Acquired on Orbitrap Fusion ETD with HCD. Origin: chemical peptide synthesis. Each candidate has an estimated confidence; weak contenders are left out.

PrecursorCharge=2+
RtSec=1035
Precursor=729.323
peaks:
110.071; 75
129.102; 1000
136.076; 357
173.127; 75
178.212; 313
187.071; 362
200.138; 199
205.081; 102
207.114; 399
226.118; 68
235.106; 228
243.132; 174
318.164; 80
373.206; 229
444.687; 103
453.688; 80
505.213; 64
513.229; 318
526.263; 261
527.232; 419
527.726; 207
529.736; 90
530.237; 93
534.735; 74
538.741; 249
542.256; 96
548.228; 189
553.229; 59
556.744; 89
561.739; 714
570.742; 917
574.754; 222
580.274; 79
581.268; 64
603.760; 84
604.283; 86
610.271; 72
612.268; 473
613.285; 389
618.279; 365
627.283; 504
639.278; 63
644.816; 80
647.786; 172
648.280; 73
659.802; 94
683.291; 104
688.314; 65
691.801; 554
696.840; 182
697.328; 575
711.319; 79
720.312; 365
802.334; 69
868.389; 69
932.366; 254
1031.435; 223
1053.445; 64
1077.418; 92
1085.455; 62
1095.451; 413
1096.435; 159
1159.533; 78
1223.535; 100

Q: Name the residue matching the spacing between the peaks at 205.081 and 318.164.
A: The interval measures 113.083 and matches leucine or isoleucine (L/I), residue mass 113.084.

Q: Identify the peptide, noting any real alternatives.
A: YAKYM(+15.99)ENHSIEG [high]

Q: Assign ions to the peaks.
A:
immonium H: 110.071
immonium Y: 136.076
y2-18: 187.071
AK internal: 200.138
y2: 205.081
a2: 207.114
b2: 235.106
IE internal: 243.132
y3: 318.164
b4: 526.263
b8^2: 527.232
b8^2+i: 527.726
y5: 542.256
y9^2: 548.228
b9-18^2: 561.739
b9^2: 570.742
y10-64^2: 580.274
y10-17^2: 603.760
y10^2: 612.268
b10-18^2: 618.279
b10^2: 627.283
y6-17: 639.278
y11^2: 647.786
y11^2+i: 648.280
b11-17^2: 683.291
b11^2: 691.801
prec-64^2: 697.328
prec-18^2: 720.312
b6: 802.334
y8: 932.366
y9-64: 1031.435
b8: 1053.445
y9-18: 1077.418
y9: 1095.451
y10-64: 1159.533
y10: 1223.535

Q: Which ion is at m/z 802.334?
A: m/z 802.334 is b6: the first 6 residues (YAKYME), charge 1+.

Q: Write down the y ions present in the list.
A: y2, y3, y5, y8, y9, y10 and y11.

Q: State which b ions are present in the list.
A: b2, b4, b6, b8, b9, b10 and b11.